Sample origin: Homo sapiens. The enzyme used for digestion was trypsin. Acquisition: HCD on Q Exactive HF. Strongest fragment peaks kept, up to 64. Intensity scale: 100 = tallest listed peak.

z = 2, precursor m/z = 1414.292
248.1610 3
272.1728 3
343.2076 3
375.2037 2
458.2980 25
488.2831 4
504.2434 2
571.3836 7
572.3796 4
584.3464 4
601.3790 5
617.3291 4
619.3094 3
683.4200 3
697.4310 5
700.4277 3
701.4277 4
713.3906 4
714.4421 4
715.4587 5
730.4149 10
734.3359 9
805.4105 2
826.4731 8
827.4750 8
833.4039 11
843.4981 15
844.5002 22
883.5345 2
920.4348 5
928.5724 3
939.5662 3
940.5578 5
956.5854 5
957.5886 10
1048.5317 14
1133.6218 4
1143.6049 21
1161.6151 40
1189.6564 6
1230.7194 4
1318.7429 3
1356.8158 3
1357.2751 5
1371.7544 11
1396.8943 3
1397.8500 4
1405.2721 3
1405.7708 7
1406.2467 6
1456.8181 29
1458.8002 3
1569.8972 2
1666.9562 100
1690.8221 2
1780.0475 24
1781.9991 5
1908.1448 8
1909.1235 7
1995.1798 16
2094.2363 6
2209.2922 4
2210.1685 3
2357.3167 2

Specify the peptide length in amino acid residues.
It has 26 residues.

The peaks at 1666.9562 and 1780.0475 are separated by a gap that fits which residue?
A difference of 113.0913 is observed; it matches leucine or isoleucine (L/I), residue mass 113.0841.

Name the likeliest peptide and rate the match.
DKEVFDVSKLPIPEYALSLGLAVAPR (0.99)

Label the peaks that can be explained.
y2 272.1728, y3 343.2076, y7 683.4200, y9 883.5345, y12 1230.7194, y14 1456.8181, y15 1569.8972, y16 1666.9562, y17 1780.0475, y18 1908.1448, y19 1995.1798, y20 2094.2363, b5 619.3094, b6 734.3359, b7 833.4039, b8 920.4348, b9 1048.5317, b10 1161.6151, b12 1371.7544, b10-18 1143.6049, a7 805.4105, a10 1133.6218, prec-18^2+ 1405.2721, prec-17^2+ 1405.7708

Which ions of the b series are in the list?
b5, b6, b7, b8, b9, b10 and b12.

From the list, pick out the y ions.
y2, y3, y7, y9, y12, y14, y15, y16, y17, y18, y19 and y20.

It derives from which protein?
Probable ATP-dependent RNA helicase DDX10 (DDX10, Q13206), residues 484 to 509.